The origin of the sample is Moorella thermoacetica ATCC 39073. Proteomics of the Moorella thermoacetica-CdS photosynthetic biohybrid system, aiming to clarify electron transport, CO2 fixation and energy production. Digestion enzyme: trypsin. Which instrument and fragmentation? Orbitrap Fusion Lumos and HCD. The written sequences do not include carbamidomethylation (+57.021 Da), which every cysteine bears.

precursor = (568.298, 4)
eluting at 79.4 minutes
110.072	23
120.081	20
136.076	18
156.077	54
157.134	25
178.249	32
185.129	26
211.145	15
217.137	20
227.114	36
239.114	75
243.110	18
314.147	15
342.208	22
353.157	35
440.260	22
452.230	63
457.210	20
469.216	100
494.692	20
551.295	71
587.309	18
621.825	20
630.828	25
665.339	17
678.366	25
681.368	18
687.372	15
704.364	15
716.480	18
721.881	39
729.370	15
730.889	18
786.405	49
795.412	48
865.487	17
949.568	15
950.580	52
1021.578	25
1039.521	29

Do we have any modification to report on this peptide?
No, none to report.

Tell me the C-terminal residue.
It is histidine (H).

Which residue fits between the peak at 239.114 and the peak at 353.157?
A residue mass of 114.043, that of asparagine (N), matches the observed gap of 114.043.

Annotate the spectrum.
156.077 [y1 +H], 227.114 [y2 +A], 469.216 [y4 +NQ], 681.368 [y6 +LV], 239.114 [b2 +TH], 353.157 [b3 +N], 452.230 [b4 +V], 551.295 [b5 +V], 795.412 [b7 +PF], 587.309 [b11^2+], 630.828 [b12^2+ +S], 687.372 [b13^2+ +I], 730.889 [b14^2+ +S], 621.825 [b12-H2O^2+], 678.366 [b13-H2O^2+], 721.881 [b14-H2O^2+], 786.405 [b15-H2O^2+], 243.110 [int NQ], 314.147 [int NQA], 110.072 [imm. H], 120.081 [imm. F]

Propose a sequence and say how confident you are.
THNVVPFGIHASISELVNQAH
Confidence: secure